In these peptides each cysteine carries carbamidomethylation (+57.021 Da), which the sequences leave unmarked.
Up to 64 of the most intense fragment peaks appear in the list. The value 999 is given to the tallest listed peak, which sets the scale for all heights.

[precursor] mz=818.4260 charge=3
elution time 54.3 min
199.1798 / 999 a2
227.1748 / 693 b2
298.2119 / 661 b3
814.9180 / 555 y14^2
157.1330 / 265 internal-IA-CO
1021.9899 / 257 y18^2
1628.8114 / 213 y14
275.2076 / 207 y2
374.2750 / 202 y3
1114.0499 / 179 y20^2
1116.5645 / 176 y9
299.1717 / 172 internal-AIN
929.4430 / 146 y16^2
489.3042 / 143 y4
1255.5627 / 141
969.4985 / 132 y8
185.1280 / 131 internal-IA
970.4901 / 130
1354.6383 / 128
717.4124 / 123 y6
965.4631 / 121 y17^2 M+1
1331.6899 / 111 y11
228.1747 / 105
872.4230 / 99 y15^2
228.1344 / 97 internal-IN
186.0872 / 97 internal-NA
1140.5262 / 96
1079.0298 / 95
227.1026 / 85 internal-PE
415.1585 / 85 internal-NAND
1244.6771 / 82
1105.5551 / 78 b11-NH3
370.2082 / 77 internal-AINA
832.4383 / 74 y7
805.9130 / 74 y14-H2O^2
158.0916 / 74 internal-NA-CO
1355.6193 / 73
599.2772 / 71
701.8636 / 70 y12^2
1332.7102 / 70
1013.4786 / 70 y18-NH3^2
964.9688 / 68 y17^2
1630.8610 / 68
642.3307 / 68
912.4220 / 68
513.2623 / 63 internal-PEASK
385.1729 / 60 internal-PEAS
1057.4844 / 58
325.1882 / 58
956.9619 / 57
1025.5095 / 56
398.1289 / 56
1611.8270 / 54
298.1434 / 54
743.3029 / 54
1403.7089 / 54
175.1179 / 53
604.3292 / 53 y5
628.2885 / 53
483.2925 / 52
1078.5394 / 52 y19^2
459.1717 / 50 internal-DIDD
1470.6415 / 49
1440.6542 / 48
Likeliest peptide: LIAINANDPEASKFHDIDDVKK (near certain)
PTMs: none
Theoretical neutral mass: 2452.2598 Da
Error: -1.5 ppm
Intensity explained: 78%
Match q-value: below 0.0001
Neutral mass: 2452.256 Da
Order not fixed by the main ion series: P9-E10, S12-K13

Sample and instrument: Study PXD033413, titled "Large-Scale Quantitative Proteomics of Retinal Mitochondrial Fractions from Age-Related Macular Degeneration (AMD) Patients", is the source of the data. This sample is of Homo sapiens origin. Conditions of this sample: material: retinal pigment epithelium, organelle-enriched fraction; clinical group: early AMD (Minnesota Grading System stage 2). The proteins were cleaved with trypsin. Note that the instrument was Orbitrap Fusion Lumos.